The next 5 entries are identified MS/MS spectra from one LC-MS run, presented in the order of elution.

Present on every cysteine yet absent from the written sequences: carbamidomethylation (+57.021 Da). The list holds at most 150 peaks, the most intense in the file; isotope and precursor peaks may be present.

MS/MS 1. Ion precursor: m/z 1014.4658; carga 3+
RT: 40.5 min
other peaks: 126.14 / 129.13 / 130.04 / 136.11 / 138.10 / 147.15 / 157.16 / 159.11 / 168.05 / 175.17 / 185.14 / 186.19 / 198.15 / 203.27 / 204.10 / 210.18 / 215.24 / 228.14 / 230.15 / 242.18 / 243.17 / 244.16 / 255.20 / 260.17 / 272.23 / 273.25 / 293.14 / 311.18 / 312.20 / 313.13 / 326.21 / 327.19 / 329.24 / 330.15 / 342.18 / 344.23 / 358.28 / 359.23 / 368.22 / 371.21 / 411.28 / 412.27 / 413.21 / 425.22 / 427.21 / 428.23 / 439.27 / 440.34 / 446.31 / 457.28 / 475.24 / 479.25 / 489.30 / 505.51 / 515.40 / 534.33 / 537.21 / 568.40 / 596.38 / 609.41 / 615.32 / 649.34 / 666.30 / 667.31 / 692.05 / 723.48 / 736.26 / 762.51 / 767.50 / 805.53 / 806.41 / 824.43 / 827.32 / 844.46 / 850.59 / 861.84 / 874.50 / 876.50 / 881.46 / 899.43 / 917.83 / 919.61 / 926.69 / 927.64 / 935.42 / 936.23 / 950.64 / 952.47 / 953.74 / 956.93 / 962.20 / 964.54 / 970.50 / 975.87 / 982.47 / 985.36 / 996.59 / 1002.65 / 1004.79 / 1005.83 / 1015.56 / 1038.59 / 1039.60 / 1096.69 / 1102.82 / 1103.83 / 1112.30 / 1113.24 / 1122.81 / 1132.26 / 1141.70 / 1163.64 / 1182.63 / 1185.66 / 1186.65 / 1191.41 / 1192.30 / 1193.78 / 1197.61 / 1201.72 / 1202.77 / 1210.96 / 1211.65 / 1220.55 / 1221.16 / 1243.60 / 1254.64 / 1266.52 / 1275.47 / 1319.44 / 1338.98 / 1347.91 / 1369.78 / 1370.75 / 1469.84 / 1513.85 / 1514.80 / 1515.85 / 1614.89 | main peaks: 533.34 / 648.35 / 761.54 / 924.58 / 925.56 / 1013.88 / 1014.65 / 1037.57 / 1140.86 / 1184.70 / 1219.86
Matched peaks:
y_1: 175.17
y_2: 272.23
y_3: 359.23
y_4: 446.31
y_5: 533.34
y_6: 648.35
y_7: 761.54
y_8: 924.58
y_9: 1037.57
y_10: 1184.70
y_12: 1369.78
y_14: 1513.85
y_15: 1614.89
y_21++: 1112.30
y_23++: 1191.41
y_24++: 1219.86
y_26++: 1319.44
y_27++: 1347.91
b_6: 475.24
b_22++: 1002.65
b_26++: 1254.64
y_1-H2O: 157.16
y_2-NH3: 255.20
b_3-H2O: 228.14
b_4-H2O: 329.24
b_6-H2O: 457.28
y_22++ or b_24++: 1140.86
Y immonium: 136.11
y_5 iso1: 534.33
y_6 iso1: 649.34
y_7 iso1: 762.51
y_8 iso1: 925.56
y_9 iso1: 1038.59
y_10 iso1: 1185.66
y_12 iso1: 1370.75
y_14 iso1: 1514.80
Peptide call: GSTTGAQGTGPTGDHTTGSGQFLYIDSSSPR at M+1, 90%
Mods: none
Measured neutral mass: 3040.376 Da (M+1 peak)

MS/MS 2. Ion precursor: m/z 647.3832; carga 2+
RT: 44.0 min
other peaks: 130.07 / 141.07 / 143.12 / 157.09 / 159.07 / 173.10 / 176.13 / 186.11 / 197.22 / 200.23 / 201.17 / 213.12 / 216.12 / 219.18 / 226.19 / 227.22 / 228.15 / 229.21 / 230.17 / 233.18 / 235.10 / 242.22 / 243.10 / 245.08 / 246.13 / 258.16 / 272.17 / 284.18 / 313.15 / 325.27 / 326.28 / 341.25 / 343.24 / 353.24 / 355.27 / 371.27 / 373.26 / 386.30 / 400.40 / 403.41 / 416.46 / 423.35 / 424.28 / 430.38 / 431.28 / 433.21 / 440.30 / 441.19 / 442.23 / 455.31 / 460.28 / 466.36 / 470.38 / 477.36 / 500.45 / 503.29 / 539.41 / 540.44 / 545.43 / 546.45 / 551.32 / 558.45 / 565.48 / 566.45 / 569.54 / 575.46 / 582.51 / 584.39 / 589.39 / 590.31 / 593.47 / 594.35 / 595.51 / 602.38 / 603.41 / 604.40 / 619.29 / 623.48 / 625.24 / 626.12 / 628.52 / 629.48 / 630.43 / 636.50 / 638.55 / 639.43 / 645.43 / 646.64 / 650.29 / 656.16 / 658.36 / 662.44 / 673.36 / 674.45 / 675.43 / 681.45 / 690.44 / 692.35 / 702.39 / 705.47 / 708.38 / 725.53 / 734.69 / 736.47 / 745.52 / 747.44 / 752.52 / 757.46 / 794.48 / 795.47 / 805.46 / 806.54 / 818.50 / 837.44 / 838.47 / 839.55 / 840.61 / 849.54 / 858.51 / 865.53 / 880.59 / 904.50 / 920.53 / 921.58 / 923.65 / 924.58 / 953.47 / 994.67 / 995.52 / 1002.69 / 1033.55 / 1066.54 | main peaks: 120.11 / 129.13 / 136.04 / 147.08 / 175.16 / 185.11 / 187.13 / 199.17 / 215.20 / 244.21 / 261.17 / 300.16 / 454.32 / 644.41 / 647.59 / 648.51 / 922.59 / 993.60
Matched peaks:
y_1: 147.08
y_2: 244.21
y_4: 454.32
y_6: 681.45
y_7: 794.48
y_8: 865.53
y_9: 922.59
y_10: 993.60
b_2: 187.13
b_3: 300.16
b_4: 371.27
y_1-H2O: 129.13
y_2-H2O: 226.19
b_4-H2O: 353.24
b_7-H2O: 594.35
a_2: 159.07
a_3: 272.17
a_4: 343.24
y_9 iso1: 923.65
y_10 iso1: 994.67
Peptide call: GELAGAIVQPLPK at M+1, 99%
Mods: none
Measured neutral mass: 1292.752 Da (M+1 peak)

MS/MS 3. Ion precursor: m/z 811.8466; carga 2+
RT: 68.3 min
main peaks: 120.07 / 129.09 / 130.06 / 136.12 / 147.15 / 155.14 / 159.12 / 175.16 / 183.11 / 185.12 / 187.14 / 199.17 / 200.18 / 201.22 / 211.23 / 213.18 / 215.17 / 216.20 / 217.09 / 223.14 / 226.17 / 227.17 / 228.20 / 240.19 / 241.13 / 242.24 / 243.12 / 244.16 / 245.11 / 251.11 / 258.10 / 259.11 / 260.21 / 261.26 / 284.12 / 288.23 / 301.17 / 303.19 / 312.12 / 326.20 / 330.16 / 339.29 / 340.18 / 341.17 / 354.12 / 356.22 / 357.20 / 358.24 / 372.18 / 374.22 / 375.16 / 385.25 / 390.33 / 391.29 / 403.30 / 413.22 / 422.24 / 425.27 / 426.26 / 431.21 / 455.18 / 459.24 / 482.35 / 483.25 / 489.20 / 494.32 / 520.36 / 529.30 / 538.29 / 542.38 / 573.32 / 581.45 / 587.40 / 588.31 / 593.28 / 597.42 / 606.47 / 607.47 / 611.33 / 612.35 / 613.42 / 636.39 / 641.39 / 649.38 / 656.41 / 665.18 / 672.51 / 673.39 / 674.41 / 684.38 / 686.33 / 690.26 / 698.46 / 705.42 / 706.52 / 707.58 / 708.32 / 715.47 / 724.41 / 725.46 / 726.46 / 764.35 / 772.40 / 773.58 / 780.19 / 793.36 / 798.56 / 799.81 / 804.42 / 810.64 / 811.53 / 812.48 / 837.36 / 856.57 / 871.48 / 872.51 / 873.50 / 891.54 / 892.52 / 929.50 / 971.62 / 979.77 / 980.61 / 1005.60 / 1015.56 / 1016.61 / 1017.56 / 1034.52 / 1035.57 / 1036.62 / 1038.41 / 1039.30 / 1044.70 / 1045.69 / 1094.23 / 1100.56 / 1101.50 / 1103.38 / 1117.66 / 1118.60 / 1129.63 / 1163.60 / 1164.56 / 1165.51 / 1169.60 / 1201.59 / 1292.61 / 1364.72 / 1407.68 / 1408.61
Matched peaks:
y_1: 175.16
y_3: 482.35
y_4: 611.33
y_5: 724.41
y_6: 871.48
y_7: 1034.52
y_8: 1163.60
y_9: 1292.61
y_10: 1407.68
b_2: 215.17
b_3: 330.16
b_4: 459.24
b_5: 588.31
y_4-H2O: 593.28
b_3-H2O: 312.12
a_2: 187.14
a_4: 431.21
F immonium: 120.07
Y immonium: 136.12
y_4 iso1: 612.35
y_5 iso1: 725.46
y_7 iso1: 1035.57
y_8 iso1: 1164.56
y_10 iso1: 1408.61
Peptide call: DVDEEYFLECFR at M+1, 99%
Mods: only the fixed ones
Measured neutral mass: 1621.679 Da (M+1 peak)

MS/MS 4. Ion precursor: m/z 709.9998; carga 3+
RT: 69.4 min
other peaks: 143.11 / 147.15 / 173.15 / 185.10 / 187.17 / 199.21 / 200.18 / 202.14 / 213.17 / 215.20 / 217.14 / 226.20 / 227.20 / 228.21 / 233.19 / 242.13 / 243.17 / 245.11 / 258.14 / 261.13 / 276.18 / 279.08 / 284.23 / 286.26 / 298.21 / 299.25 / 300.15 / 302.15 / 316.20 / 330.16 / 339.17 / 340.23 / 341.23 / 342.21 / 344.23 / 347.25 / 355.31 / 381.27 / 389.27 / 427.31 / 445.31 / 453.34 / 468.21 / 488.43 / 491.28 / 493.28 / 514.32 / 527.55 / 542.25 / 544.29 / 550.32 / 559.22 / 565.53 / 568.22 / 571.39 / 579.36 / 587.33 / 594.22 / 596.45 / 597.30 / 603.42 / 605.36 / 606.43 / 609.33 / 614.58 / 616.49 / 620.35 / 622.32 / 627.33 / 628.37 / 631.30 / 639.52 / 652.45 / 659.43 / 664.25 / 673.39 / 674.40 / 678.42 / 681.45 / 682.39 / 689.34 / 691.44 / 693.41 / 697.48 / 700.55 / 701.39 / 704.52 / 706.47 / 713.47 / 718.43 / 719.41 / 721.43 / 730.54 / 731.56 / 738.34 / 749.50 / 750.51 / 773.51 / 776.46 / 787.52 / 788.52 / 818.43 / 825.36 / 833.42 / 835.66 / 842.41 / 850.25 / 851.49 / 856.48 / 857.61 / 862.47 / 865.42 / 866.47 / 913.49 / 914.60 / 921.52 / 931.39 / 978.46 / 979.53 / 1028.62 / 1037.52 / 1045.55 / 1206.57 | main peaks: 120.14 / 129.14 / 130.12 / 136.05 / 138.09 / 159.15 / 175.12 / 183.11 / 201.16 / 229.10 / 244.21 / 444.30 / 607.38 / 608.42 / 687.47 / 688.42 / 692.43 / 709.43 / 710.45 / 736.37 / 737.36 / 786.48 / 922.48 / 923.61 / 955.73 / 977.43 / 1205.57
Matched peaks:
y_1: 175.12
y_2: 276.18
y_3: 347.25
y_4: 444.30
y_5: 607.38
y_6: 736.37
y_7: 922.48
y_8: 1037.52
b_5: 692.43
b_7: 862.47
b_8: 977.43
b_10: 1205.57
b_10++: 603.42
b_13++: 842.41
y_2-H2O: 258.14
y_3-NH3: 330.16
b_2-NH3: 298.21
b_11-H2O++: 687.47
F immonium: 120.14
Y immonium: 136.05
W immonium: 159.15
y_4 iso1: 445.31
y_5 iso1: 608.42
b_5 iso1: 693.41
b_8 iso1: 978.46
b_10 iso1: 1206.57
Peptide call: KWDFDGLDLDWEYPATR at M+1, 99%
Mods: none
Measured neutral mass: 2126.978 Da (M+1 peak)

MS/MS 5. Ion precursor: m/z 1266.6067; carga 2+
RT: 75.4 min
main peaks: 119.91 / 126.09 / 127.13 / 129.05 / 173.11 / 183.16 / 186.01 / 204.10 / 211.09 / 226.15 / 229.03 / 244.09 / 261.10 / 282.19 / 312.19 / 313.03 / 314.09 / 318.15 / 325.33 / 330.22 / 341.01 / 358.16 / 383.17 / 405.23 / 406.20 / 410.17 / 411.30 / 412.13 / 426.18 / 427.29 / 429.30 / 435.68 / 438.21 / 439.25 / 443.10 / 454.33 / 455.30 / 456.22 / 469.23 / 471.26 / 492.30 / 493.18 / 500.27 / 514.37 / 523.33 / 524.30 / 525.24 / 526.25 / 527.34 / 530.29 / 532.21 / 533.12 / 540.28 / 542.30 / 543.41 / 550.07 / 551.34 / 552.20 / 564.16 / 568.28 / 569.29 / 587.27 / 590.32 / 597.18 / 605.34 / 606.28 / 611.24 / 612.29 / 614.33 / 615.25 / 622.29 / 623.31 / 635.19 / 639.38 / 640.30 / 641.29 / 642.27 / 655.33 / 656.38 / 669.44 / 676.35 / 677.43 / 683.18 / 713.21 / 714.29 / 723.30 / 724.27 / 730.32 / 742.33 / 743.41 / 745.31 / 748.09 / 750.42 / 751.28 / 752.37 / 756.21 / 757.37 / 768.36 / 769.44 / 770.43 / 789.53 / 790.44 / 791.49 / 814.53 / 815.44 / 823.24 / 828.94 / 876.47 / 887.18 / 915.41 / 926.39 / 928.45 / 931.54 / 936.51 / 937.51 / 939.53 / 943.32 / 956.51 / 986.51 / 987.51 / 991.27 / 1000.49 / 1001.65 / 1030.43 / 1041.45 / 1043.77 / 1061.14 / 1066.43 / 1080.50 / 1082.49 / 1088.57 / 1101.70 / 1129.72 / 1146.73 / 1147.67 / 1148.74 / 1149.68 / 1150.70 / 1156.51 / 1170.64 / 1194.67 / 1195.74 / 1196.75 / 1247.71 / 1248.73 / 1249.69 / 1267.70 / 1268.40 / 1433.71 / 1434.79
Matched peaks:
y_2: 261.10
y_3: 318.15
y_4: 405.23
y_5: 492.30
y_6: 605.34
y_7: 676.35
y_8: 789.53
y_9: 936.51
y_11: 1146.73
y_12: 1247.71
y_14: 1433.71
b_2: 173.11
b_3: 244.09
b_4: 358.16
b_5: 455.30
b_6: 568.28
b_7: 639.38
b_8: 768.36
b_12: 1156.51
b_3-H2O: 226.15
b_5-NH3: 438.21
b_6-NH3: 551.34
b_7-NH3: 622.29
b_8-H2O: 750.42
b_8-NH3: 751.28
b_11-NH3: 1082.49
a_6: 540.28
b_5 iso1: 456.22
y_5 iso1: 493.18
b_6-NH3 iso1: 552.20
b_6 iso1: 569.29
y_6 iso1: 606.28
b_7-NH3 iso1: 623.31
b_7 iso1: 640.30
Peptide call: N(+0.98)GANPLAEDDTGETPLFIAISSGNK, 95%
Mods: deamidation on N1
Measured neutral mass: 2531.199 Da

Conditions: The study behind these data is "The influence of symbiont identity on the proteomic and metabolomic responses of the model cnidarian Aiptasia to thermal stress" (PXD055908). Sample from Exaiptasia diaphana. Conditions of this sample: material: host tissue fraction (symbionts removed). Proteins were proteolysed with trypsin. The spectra come from Orbitrap Fusion Lumos, and fragmentation was by HCD. Expect fragment mass errors of up to 0.5 m/z.